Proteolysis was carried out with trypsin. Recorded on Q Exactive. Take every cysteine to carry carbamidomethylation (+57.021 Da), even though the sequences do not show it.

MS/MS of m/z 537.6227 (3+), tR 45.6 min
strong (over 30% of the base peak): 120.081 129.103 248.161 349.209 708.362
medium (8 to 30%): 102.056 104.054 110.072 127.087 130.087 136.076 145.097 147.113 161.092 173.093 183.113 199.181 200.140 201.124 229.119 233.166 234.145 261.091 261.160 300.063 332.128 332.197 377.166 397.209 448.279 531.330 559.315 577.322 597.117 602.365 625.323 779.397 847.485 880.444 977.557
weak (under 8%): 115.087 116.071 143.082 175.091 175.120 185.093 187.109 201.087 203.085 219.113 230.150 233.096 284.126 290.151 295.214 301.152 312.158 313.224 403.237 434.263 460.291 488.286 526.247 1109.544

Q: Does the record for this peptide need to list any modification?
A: No.

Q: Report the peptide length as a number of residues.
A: 15 residues long.

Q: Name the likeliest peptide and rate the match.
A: AKLFAAETAMEVTTK
P(correct): 99%
Other possibilities: none

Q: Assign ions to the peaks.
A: immonium E 102.056; immonium M 104.054; internal AA-CO 115.087; y2-NH3^2+ 116.071; immonium F 120.081; y1-H2O 129.103; y1-NH3 130.087; internal AA 143.082; internal TA-CO 145.097; y1 147.113; internal TA 173.093; internal AM-CO 175.091; b2-NH3 183.113; b2 200.140; internal AE 201.087; internal VT 201.124; internal AM 203.085; internal FA 219.113; internal EV 229.119; y2-H2O 230.150; internal ME-CO 233.096; internal LF-CO 233.166; y2 248.161; internal ME 261.091; internal LF 261.160; internal FAA 290.151; b3-H2O 295.214; b3 313.224; internal AME 332.128; internal LFA 332.197; y3 349.209; internal LFAA 403.237; y4 448.279; b4 460.291; b5 531.330; y5-H2O 559.315; y5 577.322; b6 602.365; y6 708.362; y7 779.397; y8 880.444

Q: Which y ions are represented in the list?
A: y1, y2, y3, y4, y5, y6, y7 and y8.

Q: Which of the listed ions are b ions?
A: b2, b3, b4, b5 and b6.

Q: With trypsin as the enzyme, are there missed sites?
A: It contains 1, located after K2.